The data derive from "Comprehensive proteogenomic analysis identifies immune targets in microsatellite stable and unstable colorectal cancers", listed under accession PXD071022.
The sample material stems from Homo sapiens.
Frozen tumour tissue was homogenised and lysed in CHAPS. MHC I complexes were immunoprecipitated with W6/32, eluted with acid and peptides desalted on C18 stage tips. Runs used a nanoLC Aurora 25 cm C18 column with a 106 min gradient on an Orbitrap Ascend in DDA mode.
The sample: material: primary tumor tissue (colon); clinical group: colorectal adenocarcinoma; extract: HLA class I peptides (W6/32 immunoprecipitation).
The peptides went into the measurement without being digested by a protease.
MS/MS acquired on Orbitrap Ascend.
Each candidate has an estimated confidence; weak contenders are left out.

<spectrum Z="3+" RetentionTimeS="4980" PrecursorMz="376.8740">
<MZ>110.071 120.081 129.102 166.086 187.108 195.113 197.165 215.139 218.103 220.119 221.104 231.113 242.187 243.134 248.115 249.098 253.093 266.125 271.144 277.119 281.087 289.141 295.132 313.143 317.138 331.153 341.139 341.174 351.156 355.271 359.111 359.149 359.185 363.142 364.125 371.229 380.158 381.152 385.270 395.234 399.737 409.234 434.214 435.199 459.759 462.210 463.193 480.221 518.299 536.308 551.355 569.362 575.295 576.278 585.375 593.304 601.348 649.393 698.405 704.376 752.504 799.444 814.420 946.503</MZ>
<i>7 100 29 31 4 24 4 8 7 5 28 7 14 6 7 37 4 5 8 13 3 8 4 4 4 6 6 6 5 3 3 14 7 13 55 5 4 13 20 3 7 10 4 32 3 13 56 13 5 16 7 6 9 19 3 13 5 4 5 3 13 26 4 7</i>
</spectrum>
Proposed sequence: QHDVLKLEF (0.99)
Modified residues: none; Calculated mass: 1127.5975 Da; Mass error: +2.4 ppm; Intensity explained: 61%; Bond coverage: 6 of 8; Species: Homo sapiens; Observed mass: 1127.600 Da; Stretches of unproven order: Q1-H2, K6-L7
Fragment annotation: 120.08 = imm F | 463.19 = b4-NH3 | 364.13 = b3-NH3 | 249.10 = b2-NH3 | 166.09 = y1 | 576.28 = b5-NH3 | 536.31 = y4 | 242.19 = int(LK) | 593.30 = b5 | 462.21 = b4-H2O | 363.14 = b3-H2O | 277.12 = y2-H2O | 381.15 = b3 | 480.22 = b4 | 409.23 = b7-NH3²⁺ | 575.30 = b5-H2O | 215.14 = int(LE-CO) | 248.12 = b2-H2O | 110.07 = imm H | 946.50 = b8-NH3 | 243.13 = int(LE) | 371.23 = int(KLE) | 518.30 = y4-H2O | 266.13 = b2 | 295.13 = y2 | 253.09 = int(HD) | 649.39 = y5 | 704.38 = b6-NH3 | 355.27 = int(LKL)